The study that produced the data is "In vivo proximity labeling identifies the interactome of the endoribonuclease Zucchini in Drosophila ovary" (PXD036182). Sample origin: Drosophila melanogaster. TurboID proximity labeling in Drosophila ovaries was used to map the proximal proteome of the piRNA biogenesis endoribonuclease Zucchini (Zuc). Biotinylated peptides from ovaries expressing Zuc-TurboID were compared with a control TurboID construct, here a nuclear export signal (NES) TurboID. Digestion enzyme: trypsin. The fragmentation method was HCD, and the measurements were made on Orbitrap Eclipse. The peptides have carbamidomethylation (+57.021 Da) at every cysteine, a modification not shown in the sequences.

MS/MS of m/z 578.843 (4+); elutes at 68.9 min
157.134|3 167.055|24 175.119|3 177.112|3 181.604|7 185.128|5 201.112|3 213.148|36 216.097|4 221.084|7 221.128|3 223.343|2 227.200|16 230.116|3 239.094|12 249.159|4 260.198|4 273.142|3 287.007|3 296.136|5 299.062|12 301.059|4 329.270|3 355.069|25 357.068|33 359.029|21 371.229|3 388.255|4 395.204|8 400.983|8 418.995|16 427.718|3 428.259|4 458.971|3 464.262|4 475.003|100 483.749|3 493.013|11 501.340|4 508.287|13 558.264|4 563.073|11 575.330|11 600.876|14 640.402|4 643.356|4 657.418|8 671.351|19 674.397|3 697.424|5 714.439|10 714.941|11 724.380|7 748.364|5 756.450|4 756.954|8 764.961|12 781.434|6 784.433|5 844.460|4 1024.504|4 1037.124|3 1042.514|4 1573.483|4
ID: ASHVLYITNLVRPFTVLQLK (99%)
Molecular formula: C109H178N28O27
Calculated monoisotopic mass: 2311.3416 Da
Share of listed intensity explained: 21%
Measured neutral mass: 2311.343 Da
Residues the ladder does not order: A1-H3, V11-V16, L19-K20
Ion assignments: 260.20 [y2]; 296.14 [b3]; 371.23 [y3-17]; 388.26 [y3]; 395.20 [b4]; 501.34 [y4]; 508.29 [b5]; 600.88 [y10^2]; 643.36 [a6]; 657.42 [y11^2]; 671.35 [b6]; 714.44 [y12^2]; 714.94 [y12^2 iso1]; 756.45 [y13-17^2]; 764.96 [y13^2]; 784.43 [b7]